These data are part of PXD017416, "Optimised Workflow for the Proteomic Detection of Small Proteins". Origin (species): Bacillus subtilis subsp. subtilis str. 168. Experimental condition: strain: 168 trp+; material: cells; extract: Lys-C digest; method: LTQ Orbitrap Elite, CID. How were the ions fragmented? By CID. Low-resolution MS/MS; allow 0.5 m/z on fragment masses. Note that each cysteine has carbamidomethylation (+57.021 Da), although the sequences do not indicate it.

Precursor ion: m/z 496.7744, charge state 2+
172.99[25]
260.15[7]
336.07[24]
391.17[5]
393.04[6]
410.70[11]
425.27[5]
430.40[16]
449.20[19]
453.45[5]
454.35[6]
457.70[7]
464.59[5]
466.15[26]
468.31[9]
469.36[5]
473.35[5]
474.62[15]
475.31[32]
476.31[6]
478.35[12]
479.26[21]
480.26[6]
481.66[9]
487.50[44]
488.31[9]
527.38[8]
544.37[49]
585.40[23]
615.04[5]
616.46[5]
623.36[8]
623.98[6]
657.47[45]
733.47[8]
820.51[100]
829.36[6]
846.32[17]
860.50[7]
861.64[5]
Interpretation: [Carbamyl]-EYLNGIIK
How sure: 90%
Molecular formula: C45H73N11O14 | Calculated monoisotopic mass: 991.5338 Da | Mass error: +0.4 ppm | Observed mass: 991.534 Da | Stretches of unproven order: G5-I6
Fragment ions:
- 172.99: b1
- 260.15: y2
- 336.07: b2
- 410.70: y7^2
- 430.40: y4
- 449.20: b3
- 487.50: parent-H2O^2
- 527.38: y5-NH3
- 544.37: y5
- 657.47: y6
- 733.47: b6
- 820.51: y7
- 829.36: b7-NH3
- 846.32: b7